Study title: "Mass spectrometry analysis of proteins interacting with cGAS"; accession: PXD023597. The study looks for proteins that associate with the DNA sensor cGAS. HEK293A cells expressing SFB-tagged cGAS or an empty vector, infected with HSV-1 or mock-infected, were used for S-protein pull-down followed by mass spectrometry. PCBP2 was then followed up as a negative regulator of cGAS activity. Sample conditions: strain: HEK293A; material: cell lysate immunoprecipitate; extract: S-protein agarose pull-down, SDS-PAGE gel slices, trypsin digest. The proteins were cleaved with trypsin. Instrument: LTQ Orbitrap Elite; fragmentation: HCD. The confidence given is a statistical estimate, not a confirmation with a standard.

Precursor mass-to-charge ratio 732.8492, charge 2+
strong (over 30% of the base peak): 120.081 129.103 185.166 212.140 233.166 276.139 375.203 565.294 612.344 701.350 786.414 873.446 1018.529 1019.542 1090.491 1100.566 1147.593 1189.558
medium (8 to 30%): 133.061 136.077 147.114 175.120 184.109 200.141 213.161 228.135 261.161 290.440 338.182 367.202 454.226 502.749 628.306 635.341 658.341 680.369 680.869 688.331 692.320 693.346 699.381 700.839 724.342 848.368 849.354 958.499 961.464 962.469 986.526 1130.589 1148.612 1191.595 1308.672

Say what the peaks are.
- y1 +K, 147.114
- y3 +GY, 367.202
- y4 +S, 454.226
- y6 +SF, 688.331
- y7 +C[Carbamidomethyl], 848.368
- y8 +L, 961.464
- y9 +E, 1090.491
- y10 +V, 1189.558
- b2 +M[Oxidation]K, 276.139
- b3 +V, 375.203
- y1-H2O, 129.103
- b2-CH4SO, 212.140
- precursor-NH3++, 724.342
- immonium F, 120.081
- immonium Y, 136.077
- y8 13C, 962.469

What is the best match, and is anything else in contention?
M[Oxidation]KVELC[Carbamidomethyl]SFSGYK
Probability correct: 99%
Competing matches: -

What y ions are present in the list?
y1, y3, y4, y6, y7, y8, y9 and y10.

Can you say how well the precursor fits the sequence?
The deviation from the calculated m/z of 732.8467 is +3.4 ppm.